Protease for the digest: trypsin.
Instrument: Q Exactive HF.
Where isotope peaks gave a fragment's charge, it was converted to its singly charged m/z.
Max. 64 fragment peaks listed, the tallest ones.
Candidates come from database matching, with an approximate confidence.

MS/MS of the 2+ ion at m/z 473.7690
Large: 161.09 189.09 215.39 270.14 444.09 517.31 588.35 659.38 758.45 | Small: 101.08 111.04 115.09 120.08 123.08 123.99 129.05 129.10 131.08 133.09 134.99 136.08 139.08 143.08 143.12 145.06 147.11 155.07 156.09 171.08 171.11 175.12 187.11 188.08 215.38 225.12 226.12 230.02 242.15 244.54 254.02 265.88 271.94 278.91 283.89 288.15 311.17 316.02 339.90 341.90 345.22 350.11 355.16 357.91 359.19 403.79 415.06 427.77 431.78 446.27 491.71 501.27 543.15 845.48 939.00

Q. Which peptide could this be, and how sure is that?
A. TSVAAATGLR - 99%

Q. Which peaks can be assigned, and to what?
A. 175.12 = y1+ | 345.22 = y3+ | 446.27 = y4+ | 517.31 = y5+ | 588.35 = y6+ | 659.38 = y7+ | 758.45 = y8+ | 845.48 = y9+ | 189.09 = b2+ | 288.15 = b3+ | 359.19 = b4+ | 501.27 = b6+ | 171.08 = b2-H2O+ | 270.14 = b3-H2O+ | 161.09 = a2+ | 115.09 = int. AA-CO | 143.08 = int. AA | 143.12 = int. VA-CO | 171.11 = int. VA | 187.11 = int. SV | 242.15 = int. VAA

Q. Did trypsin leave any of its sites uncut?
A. No site was missed.